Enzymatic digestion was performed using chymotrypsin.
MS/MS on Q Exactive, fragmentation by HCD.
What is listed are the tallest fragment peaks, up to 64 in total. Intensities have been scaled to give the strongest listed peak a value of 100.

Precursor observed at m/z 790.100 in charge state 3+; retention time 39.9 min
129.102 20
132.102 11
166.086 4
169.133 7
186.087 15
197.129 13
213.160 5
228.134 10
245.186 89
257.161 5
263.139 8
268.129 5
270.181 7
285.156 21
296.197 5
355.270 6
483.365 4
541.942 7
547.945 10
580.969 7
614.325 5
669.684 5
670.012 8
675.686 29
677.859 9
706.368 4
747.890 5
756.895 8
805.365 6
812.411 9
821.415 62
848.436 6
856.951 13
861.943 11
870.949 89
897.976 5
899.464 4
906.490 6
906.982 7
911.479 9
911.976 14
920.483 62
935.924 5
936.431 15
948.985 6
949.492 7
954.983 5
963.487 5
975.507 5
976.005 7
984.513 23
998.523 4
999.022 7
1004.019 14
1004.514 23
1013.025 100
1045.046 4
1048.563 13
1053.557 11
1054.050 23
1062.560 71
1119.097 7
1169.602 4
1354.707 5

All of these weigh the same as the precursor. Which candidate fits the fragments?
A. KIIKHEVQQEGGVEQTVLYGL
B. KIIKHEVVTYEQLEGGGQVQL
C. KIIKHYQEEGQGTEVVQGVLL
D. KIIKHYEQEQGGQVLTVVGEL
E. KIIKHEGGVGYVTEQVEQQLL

Answer: C

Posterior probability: 0.99
Annotation:
y_1	132.102
b_3-H2O++	169.133
GQ internal	186.087
VL internal	213.160
VQ internal	228.134
y_2	245.186
GVL internal	270.181
VQG internal	285.156
b_3	355.270
b_4	483.365
b_11++	677.859
b_12++	706.368
b_13-H2O++	747.890
b_13++	756.895
b_14-H2O++	812.411
b_14++	821.415
b_15-H2O++	861.943
b_15++	870.949
b_16-H2O++	911.479
b_16-NH3++	911.976
b_16++	920.483
b_17-H2O++	975.507
b_17-NH3++	976.005
b_17++	984.513
b_18-H2O++	1004.019
b_18-NH3++	1004.514
b_18++	1013.025
b_19-H2O++	1053.557
b_19-NH3++	1054.050
b_19++	1062.560
b_20++	1119.097
b_11	1354.707